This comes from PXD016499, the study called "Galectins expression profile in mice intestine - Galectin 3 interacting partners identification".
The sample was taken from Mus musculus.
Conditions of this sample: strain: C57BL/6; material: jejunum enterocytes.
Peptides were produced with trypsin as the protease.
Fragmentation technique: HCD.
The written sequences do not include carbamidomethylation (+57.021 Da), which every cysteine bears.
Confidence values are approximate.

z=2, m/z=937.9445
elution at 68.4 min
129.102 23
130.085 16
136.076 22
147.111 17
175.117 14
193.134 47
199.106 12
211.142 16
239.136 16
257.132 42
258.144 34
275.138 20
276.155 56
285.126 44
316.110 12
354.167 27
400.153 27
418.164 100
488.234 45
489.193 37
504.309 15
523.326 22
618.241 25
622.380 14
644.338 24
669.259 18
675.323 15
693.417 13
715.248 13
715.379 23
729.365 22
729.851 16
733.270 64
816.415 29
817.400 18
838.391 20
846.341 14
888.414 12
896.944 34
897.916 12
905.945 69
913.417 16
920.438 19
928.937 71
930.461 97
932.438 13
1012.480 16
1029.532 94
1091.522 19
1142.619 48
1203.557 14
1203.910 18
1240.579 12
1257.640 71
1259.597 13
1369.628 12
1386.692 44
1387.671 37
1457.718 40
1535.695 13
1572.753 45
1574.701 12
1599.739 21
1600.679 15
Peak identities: 147.11 is y1 +K, 276.16 is y2 +E, 488.23 is y4 +PD, 644.34 is y5 +R, 715.38 is y6 +A, 816.42 is y7 +T, 930.46 is y8 +N, 1029.53 is y9 +V, 1142.62 is y10 +I, 1257.64 is y11 +D, 1386.69 is y12 +E, 1457.72 is y13 +A, 729.37 is y13 2+, 1572.75 is y14 +D, 418.16 is b3 +(+42.01)-M(+15.99)LD, 489.19 is b4 +A, 618.24 is b5 +E, 733.27 is b6 +D, 846.34 is b7 +I, 1387.67 is b12, 1599.74 is b14 +PD, 129.10 is y1-H2O, 130.09 is y1-NH3, 258.14 is y2-H2O, 239.14 is b2-CH4SO, 285.13 is b2-H2O, 354.17 is b3-CH4SO, 400.15 is b3-H2O, 715.25 is b6-H2O, 1369.63 is b12-H2O, 275.14 is a2, 905.95 is parent-CH4SO 2+, 928.94 is parent-H2O 2+
ID: (+42.01)-M(+15.99)LDAEDIVNTARPDEK
Confidence: highly likely
Other candidates: none in contention
Modifications: acetylation on the N-terminus and oxidation on M1 | Formula: C77H127N21O31S | Mass error: +0.9 ppm | Explained intensity: 71% | Bond coverage: 13 of 15 | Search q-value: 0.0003 | Source protein: Alpha-actinin-4 (Actn4, P57780) | Residues: 241-256 | Species: Mus musculus | Stretches of unproven order: M1-L2, P13-D14